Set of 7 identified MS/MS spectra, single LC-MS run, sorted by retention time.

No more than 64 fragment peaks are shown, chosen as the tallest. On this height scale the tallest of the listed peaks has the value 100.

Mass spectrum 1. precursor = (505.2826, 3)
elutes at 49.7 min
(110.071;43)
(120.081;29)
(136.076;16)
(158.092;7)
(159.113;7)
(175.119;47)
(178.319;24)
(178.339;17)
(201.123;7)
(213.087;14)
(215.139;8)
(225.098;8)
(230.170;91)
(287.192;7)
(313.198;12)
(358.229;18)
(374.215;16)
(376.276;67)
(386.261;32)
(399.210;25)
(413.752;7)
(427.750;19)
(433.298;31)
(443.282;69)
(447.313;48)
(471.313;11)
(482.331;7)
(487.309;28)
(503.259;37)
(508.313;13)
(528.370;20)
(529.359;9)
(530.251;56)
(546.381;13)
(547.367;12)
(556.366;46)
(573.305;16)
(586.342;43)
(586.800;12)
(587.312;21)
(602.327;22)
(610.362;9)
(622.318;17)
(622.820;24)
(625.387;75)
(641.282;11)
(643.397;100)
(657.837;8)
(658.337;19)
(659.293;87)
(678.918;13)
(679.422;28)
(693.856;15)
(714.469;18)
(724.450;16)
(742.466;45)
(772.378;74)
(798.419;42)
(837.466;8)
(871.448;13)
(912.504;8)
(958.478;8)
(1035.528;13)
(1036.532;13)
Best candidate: [+229.1629]-GVGISVLEMSHR
Assignment confidence: 99%
Fragment ions:
(110.071;43) = Imm-H
(120.081;29) = n/a
(136.076;16) = n/a
(158.092;7) = y1-NH3
(159.113;7) = n/a
(175.119;47) = y1
(178.319;24) = n/a
(178.339;17) = n/a
(201.123;7) = internal-IS
(213.087;14) = n/a
(215.139;8) = n/a
(225.098;8) = internal-SH
(230.170;91) = intact tag
(287.192;7) = b1
(313.198;12) = n/a
(358.229;18) = n/a
(374.215;16) = n/a
(376.276;67) = n/a
(386.261;32) = b2
(399.210;25) = y3
(413.752;7) = n/a
(427.750;19) = n/a
(433.298;31) = n/a
(443.282;69) = b3
(447.313;48) = n/a
(471.313;11) = n/a
(482.331;7) = n/a
(487.309;28) = n/a
(503.259;37) = n/a
(508.313;13) = n/a
(528.370;20) = a4
(529.359;9) = n/a
(530.251;56) = y4
(546.381;13) = n/a
(547.367;12) = n/a
(556.366;46) = b4
(573.305;16) = n/a
(586.342;43) = n/a
(586.800;12) = n/a
(587.312;21) = n/a
(602.327;22) = n/a
(610.362;9) = n/a
(622.318;17) = n/a
(622.820;24) = n/a
(625.387;75) = b5-H2O
(641.282;11) = y5-H2O
(643.397;100) = b5
(657.837;8) = n/a
(658.337;19) = n/a
(659.293;87) = y5
(678.918;13) = n/a
(679.422;28) = n/a
(693.856;15) = n/a
(714.469;18) = a6
(724.450;16) = b6-H2O
(742.466;45) = b6
(772.378;74) = y6
(798.419;42) = n/a
(837.466;8) = n/a
(871.448;13) = y7
(912.504;8) = n/a
(958.478;8) = y8
(1035.528;13) = n/a
(1036.532;13) = n/a

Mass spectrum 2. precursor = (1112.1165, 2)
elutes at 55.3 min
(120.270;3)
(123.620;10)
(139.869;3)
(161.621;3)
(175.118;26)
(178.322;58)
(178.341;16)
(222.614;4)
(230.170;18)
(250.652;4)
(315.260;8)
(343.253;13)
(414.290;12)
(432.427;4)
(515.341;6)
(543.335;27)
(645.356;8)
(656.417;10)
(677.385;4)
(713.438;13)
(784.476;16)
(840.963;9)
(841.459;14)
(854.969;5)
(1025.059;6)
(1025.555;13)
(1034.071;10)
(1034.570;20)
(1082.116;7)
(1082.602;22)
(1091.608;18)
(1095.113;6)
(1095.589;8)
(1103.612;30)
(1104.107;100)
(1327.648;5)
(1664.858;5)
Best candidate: [+229.1629]-LAEIGAPIQGNREELVER
Assignment confidence: 90%
Fragment ions:
(120.270;3) = n/a
(123.620;10) = n/a
(139.869;3) = n/a
(161.621;3) = n/a
(175.118;26) = y1
(178.322;58) = n/a
(178.341;16) = n/a
(222.614;4) = n/a
(230.170;18) = intact tag
(250.652;4) = n/a
(315.260;8) = a1
(343.253;13) = b1
(414.290;12) = b2
(432.427;4) = n/a
(515.341;6) = a3
(543.335;27) = b3
(645.356;8) = y5
(656.417;10) = b4
(677.385;4) = n/a
(713.438;13) = b5
(784.476;16) = b6
(840.963;9) = n/a
(841.459;14) = n/a
(854.969;5) = n/a
(1025.059;6) = b17^2
(1025.555;13) = b17^2 M+1
(1034.071;10) = n/a
(1034.570;20) = n/a
(1082.116;7) = n/a
(1082.602;22) = n/a
(1091.608;18) = n/a
(1095.113;6) = n/a
(1095.589;8) = n/a
(1103.612;30) = precursor-NH3^2
(1104.107;100) = n/a
(1327.648;5) = n/a
(1664.858;5) = n/a

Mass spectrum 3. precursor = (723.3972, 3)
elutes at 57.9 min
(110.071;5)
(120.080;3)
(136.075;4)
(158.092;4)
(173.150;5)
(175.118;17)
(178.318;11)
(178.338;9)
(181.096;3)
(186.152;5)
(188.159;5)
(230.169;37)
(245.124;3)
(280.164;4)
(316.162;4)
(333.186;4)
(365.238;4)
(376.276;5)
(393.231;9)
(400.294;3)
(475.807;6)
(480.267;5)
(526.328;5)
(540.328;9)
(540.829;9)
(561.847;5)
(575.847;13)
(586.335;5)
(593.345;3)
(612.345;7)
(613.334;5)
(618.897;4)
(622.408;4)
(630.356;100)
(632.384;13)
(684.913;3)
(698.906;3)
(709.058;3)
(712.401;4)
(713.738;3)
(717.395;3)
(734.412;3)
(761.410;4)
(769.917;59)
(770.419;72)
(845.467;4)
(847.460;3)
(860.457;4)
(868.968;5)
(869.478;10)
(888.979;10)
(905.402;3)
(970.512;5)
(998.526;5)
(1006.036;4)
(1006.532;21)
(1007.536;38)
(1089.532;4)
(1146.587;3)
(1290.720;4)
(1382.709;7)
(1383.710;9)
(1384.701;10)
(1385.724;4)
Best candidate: [+229.1629]-YSLK[+229.1629]EALC[+57.0215]DPTVASR
Assignment confidence: 99%
Fragment ions:
(110.071;5) = n/a
(120.080;3) = n/a
(136.075;4) = Imm-Y
(158.092;4) = y1-NH3
(173.150;5) = n/a
(175.118;17) = y1
(178.318;11) = n/a
(178.338;9) = n/a
(181.096;3) = n/a
(186.152;5) = n/a
(188.159;5) = n/a
(230.169;37) = intact tag
(245.124;3) = y2-NH3
(280.164;4) = n/a
(316.162;4) = y3-NH3
(333.186;4) = y3
(365.238;4) = a1
(376.276;5) = n/a
(393.231;9) = b1
(400.294;3) = n/a
(475.807;6) = b4^2
(480.267;5) = b2
(526.328;5) = n/a
(540.328;9) = b5^2
(540.829;9) = b5^2 M+1
(561.847;5) = n/a
(575.847;13) = b6^2
(586.335;5) = n/a
(593.345;3) = b3
(612.345;7) = y6-H2O
(613.334;5) = y6-NH3
(618.897;4) = n/a
(622.408;4) = n/a
(630.356;100) = y6
(632.384;13) = b7^2
(684.913;3) = n/a
(698.906;3) = n/a
(709.058;3) = n/a
(712.401;4) = b8^2
(713.738;3) = n/a
(717.395;3) = precursor-H2O^3
(734.412;3) = n/a
(761.410;4) = b9-NH3^2
(769.917;59) = b9^2
(770.419;72) = b9^2 M+1
(845.467;4) = n/a
(847.460;3) = n/a
(860.457;4) = b11-NH3^2
(868.968;5) = b11^2
(869.478;10) = n/a
(888.979;10) = n/a
(905.402;3) = y8
(970.512;5) = n/a
(998.526;5) = n/a
(1006.036;4) = n/a
(1006.532;21) = n/a
(1007.536;38) = n/a
(1089.532;4) = y10
(1146.587;3) = n/a
(1290.720;4) = n/a
(1382.709;7) = n/a
(1383.710;9) = n/a
(1384.701;10) = n/a
(1385.724;4) = n/a

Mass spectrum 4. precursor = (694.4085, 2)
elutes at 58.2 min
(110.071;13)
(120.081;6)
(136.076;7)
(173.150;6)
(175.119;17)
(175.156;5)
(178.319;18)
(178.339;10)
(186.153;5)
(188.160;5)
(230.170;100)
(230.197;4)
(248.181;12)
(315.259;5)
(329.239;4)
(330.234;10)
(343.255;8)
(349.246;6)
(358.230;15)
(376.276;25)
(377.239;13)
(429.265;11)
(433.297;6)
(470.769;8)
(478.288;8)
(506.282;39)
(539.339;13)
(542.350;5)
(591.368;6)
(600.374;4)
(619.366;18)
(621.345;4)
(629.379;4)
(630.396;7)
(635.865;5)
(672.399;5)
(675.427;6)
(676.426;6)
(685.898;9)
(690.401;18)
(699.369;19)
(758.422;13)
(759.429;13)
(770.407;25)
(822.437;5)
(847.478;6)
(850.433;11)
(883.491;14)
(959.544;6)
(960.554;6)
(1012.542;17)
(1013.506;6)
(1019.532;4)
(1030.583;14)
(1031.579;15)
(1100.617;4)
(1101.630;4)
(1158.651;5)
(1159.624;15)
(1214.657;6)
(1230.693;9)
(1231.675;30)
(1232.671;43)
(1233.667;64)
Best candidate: [+229.1629]-QALSEVTAALR
Assignment confidence: 99%
Fragment ions:
(110.071;13) = n/a
(120.081;6) = n/a
(136.076;7) = n/a
(173.150;6) = n/a
(175.119;17) = y1
(175.156;5) = n/a
(178.319;18) = n/a
(178.339;10) = n/a
(186.153;5) = n/a
(188.160;5) = n/a
(230.170;100) = intact tag
(230.197;4) = n/a
(248.181;12) = n/a
(315.259;5) = n/a
(329.239;4) = n/a
(330.234;10) = a1
(343.255;8) = n/a
(349.246;6) = n/a
(358.230;15) = b1
(376.276;25) = n/a
(377.239;13) = n/a
(429.265;11) = b2
(433.297;6) = n/a
(470.769;8) = n/a
(478.288;8) = n/a
(506.282;39) = n/a
(539.339;13) = n/a
(542.350;5) = b3
(591.368;6) = n/a
(600.374;4) = n/a
(619.366;18) = n/a
(621.345;4) = n/a
(629.379;4) = b4
(630.396;7) = y6
(635.865;5) = n/a
(672.399;5) = n/a
(675.427;6) = n/a
(676.426;6) = n/a
(685.898;9) = precursor-NH3^2
(690.401;18) = n/a
(699.369;19) = n/a
(758.422;13) = b5
(759.429;13) = y7
(770.407;25) = n/a
(822.437;5) = n/a
(847.478;6) = n/a
(850.433;11) = n/a
(883.491;14) = n/a
(959.544;6) = y9
(960.554;6) = y9 M+1
(1012.542;17) = b8-NH3
(1013.506;6) = n/a
(1019.532;4) = n/a
(1030.583;14) = y10
(1031.579;15) = y10 M+1
(1100.617;4) = b9
(1101.630;4) = b9 M+1
(1158.651;5) = n/a
(1159.624;15) = n/a
(1214.657;6) = n/a
(1230.693;9) = n/a
(1231.675;30) = n/a
(1232.671;43) = n/a
(1233.667;64) = n/a
Probable co-eluting peptide: [+229.1629]-FEIAC[+57.0215]YK[+229.1629]/2 at m/z 694.89, with y1 (376.276) | b2 (506.282) | y2 (539.339) | b3 (619.366) | b4 (690.401) | y3 (699.369) | y4 (770.407) | b5 (850.433) | y5 (883.491)

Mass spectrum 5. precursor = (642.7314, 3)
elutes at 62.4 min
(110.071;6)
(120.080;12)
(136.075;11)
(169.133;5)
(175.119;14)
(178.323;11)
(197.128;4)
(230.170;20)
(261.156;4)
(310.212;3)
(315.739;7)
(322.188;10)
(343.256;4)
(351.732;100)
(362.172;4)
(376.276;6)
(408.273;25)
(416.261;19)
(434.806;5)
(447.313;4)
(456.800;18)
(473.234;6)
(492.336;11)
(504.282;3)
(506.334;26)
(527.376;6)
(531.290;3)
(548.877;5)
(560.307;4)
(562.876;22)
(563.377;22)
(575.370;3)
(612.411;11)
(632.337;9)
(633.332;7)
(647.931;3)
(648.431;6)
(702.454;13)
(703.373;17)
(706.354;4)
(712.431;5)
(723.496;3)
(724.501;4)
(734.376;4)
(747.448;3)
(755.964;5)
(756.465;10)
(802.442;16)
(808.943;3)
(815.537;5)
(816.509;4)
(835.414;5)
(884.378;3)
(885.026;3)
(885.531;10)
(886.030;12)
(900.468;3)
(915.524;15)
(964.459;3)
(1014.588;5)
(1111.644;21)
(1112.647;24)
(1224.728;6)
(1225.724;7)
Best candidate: [+229.1629]-K[+229.1629]DIPVLVATDVAAR
Assignment confidence: 99%
Fragment ions:
(110.071;6) = n/a
(120.080;12) = n/a
(136.075;11) = n/a
(169.133;5) = internal-PV-CO
(175.119;14) = y1
(178.323;11) = n/a
(197.128;4) = internal-PV
(230.170;20) = intact tag
(261.156;4) = n/a
(310.212;3) = internal-IPV
(315.739;7) = n/a
(322.188;10) = n/a
(343.256;4) = n/a
(351.732;100) = b2^2
(362.172;4) = n/a
(376.276;6) = n/a
(408.273;25) = b3^2
(416.261;19) = y4
(434.806;5) = n/a
(447.313;4) = n/a
(456.800;18) = b4^2
(473.234;6) = n/a
(492.336;11) = n/a
(504.282;3) = n/a
(506.334;26) = b5^2
(527.376;6) = n/a
(531.290;3) = y5
(548.877;5) = n/a
(560.307;4) = n/a
(562.876;22) = b6^2
(563.377;22) = b6^2 M+1
(575.370;3) = n/a
(612.411;11) = b7^2
(632.337;9) = y6
(633.332;7) = n/a
(647.931;3) = b8^2
(648.431;6) = n/a
(702.454;13) = b2
(703.373;17) = y7
(706.354;4) = n/a
(712.431;5) = n/a
(723.496;3) = n/a
(724.501;4) = n/a
(734.376;4) = n/a
(747.448;3) = b10-NH3^2
(755.964;5) = b10^2
(756.465;10) = n/a
(802.442;16) = y8
(808.943;3) = n/a
(815.537;5) = b3
(816.509;4) = n/a
(835.414;5) = n/a
(884.378;3) = n/a
(885.026;3) = n/a
(885.531;10) = n/a
(886.030;12) = n/a
(900.468;3) = n/a
(915.524;15) = y9
(964.459;3) = n/a
(1014.588;5) = y10
(1111.644;21) = y11
(1112.647;24) = y11 M+1
(1224.728;6) = y12
(1225.724;7) = y12 M+1

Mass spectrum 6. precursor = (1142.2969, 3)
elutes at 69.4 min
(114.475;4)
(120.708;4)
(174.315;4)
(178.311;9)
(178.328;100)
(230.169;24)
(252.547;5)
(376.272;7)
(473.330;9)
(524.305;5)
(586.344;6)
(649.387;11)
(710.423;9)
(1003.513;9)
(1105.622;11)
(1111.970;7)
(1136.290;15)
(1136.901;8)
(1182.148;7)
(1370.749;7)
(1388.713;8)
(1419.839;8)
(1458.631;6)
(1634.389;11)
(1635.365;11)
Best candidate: [+229.1629]-LGGEVSC[+57.0215]LVAGTK[+229.1629]C[+57.0215]DK[+229.1629]VAQDLC[+57.0215]K[+229.1629]
Assignment confidence: 90%
Fragment ions:
(114.475;4) = n/a
(120.708;4) = n/a
(174.315;4) = n/a
(178.311;9) = n/a
(178.328;100) = n/a
(230.169;24) = intact tag
(252.547;5) = n/a
(376.272;7) = y1
(473.330;9) = n/a
(524.305;5) = n/a
(586.344;6) = b4
(649.387;11) = y3
(710.423;9) = y8^2
(1003.513;9) = b15^2
(1105.622;11) = y13^2
(1111.970;7) = n/a
(1136.290;15) = precursor-H2O^3
(1136.901;8) = n/a
(1182.148;7) = b16^2
(1370.749;7) = y18^2
(1388.713;8) = n/a
(1419.839;8) = y8
(1458.631;6) = n/a
(1634.389;11) = n/a
(1635.365;11) = n/a

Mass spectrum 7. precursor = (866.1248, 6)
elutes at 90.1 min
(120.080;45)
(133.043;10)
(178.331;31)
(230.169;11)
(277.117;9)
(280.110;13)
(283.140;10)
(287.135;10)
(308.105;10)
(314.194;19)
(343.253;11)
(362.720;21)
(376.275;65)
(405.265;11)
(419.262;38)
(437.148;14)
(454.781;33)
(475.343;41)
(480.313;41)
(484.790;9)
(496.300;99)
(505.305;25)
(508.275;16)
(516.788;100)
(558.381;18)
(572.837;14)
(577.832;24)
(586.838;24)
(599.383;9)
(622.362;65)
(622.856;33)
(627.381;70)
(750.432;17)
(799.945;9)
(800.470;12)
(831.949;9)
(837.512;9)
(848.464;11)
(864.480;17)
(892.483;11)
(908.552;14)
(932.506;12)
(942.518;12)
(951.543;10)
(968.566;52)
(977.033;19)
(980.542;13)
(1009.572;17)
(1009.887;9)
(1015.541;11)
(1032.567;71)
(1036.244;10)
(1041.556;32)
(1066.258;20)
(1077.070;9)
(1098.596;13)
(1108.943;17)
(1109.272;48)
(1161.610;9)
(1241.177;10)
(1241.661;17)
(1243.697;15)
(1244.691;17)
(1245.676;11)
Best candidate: [+229.1629]-IHFPLATYAPVISAEK[+229.1629]AYHEQLSVAEITNAC[+57.0215]FEPANQM[+15.9949]VK[+229.1629]
Assignment confidence: 90%
Fragment ions:
(120.080;45) = Imm-F
(133.043;10) = Imm-C(cam)
(178.331;31) = n/a
(230.169;11) = intact tag
(277.117;9) = internal-FE
(280.110;13) = internal-C[+57.0215]F-CO
(283.140;10) = internal-PAN
(287.135;10) = internal-TNA
(308.105;10) = internal-C[+57.0215]F
(314.194;19) = b3^2
(343.253;11) = b1
(362.720;21) = b4^2
(376.275;65) = y1
(405.265;11) = n/a
(419.262;38) = b5^2
(437.148;14) = internal-C[+57.0215]FE
(454.781;33) = b6^2
(475.343;41) = y2
(480.313;41) = b2
(484.790;9) = y7-CH4SO^2
(496.300;99) = b7-H2O^2
(505.305;25) = b7^2
(508.275;16) = y7-NH3^2
(516.788;100) = y7^2
(558.381;18) = y3-CH4SO
(572.837;14) = n/a
(577.832;24) = b8-H2O^2
(586.838;24) = b8^2
(599.383;9) = a3
(622.362;65) = n/a
(622.856;33) = n/a
(627.381;70) = b3
(750.432;17) = y4
(799.945;9) = n/a
(800.470;12) = n/a
(831.949;9) = n/a
(837.512;9) = b5
(848.464;11) = n/a
(864.480;17) = y5
(892.483;11) = n/a
(908.552;14) = b6
(932.506;12) = n/a
(942.518;12) = b21^3
(951.543;10) = n/a
(968.566;52) = y7-CH4SO
(977.033;19) = n/a
(980.542;13) = n/a
(1009.572;17) = n/a
(1009.887;9) = n/a
(1015.541;11) = y7-NH3
(1032.567;71) = y7
(1036.244;10) = n/a
(1041.556;32) = n/a
(1066.258;20) = n/a
(1077.070;9) = n/a
(1098.596;13) = n/a
(1108.943;17) = b26^3
(1109.272;48) = b26^3 M+1
(1161.610;9) = y8
(1241.177;10) = n/a
(1241.661;17) = n/a
(1243.697;15) = b9
(1244.691;17) = b9 M+1
(1245.676;11) = n/a

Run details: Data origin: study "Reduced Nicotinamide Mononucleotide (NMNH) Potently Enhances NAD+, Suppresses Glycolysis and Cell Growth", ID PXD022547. The biological material was derived from Homo sapiens. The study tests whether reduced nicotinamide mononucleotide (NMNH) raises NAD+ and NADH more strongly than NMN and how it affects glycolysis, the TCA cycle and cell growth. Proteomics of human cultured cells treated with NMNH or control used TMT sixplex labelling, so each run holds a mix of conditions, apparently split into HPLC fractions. Recorded for this sample: material: cultured cells. Protein cleavage by trypsin. Instrument and fragmentation method: Orbitrap Fusion Lumos, HCD.